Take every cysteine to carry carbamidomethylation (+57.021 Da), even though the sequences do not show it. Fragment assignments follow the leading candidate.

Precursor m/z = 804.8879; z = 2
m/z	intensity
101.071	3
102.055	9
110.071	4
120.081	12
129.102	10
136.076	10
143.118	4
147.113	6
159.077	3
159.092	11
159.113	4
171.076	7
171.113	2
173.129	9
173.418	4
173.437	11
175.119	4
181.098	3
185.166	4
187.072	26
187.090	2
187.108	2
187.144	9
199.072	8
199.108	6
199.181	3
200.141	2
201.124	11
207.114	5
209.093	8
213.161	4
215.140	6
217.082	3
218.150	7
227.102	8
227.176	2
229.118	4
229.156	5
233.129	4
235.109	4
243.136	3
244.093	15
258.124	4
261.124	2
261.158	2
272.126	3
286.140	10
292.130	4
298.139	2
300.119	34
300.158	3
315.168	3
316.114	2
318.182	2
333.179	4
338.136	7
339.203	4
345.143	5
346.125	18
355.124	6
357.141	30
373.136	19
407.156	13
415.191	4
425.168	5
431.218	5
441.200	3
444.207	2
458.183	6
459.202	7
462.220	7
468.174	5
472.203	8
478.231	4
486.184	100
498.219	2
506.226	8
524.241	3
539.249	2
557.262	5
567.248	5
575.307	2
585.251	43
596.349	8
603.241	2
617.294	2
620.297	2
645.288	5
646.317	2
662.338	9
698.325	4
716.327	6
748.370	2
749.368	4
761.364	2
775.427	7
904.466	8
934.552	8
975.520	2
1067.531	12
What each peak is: 147.113: y1 +K, 218.150: y2 +A, 333.179: y3 +D, 462.220: y4 +E, 575.307: y5 +I, 662.338: y6 +S, 775.427: y7 +L, 904.466: y8 +E, 1067.531: y9 +Y, 227.102: b2 +EP, 129.102: y1-H2O, 200.141: y2-H2O, 201.124: y2-NH3, 315.168: y3-H2O, 444.207: y4-H2O, 209.093: b2-H2O, 338.136: b3-H2O, 425.168: b4-H2O, 524.241: b5-H2O, 102.055: a1, 199.108: a2, 136.076: Imm-Y
Rank 1: EPESVYELSIEDAK
Chance of being right: 0.99
Modifications: none; Calculated monoisotopic mass: 1607.7566 Da; Precursor mass error: +2.9 ppm; Share of listed intensity explained: 20%; Backbone bonds with an ion: 10 of 13; Protein: Probable glutathione peroxidase 8 (GPX8, Q8LBU2); Protein positions: 5-18; Species: Arabidopsis thaliana; Neutral mass: 1607.761 Da; Residues whose order the peaks leave open: E1-P2, E3-V5

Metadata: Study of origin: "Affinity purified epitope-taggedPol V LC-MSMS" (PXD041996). Sample origin: Arabidopsis thaliana. Recorded for this sample: strain: T87 cell line; material: cultured cells; genotype: stably expressing 3xFLAG-10xHis-NRPE1 and GFP; extract: anti-FLAG affinity purified Pol V complex; medium: JPL3 medium. The proteins underwent trypsin digestion. The instrument was Q Exactive, and the fragmentation method was HCD.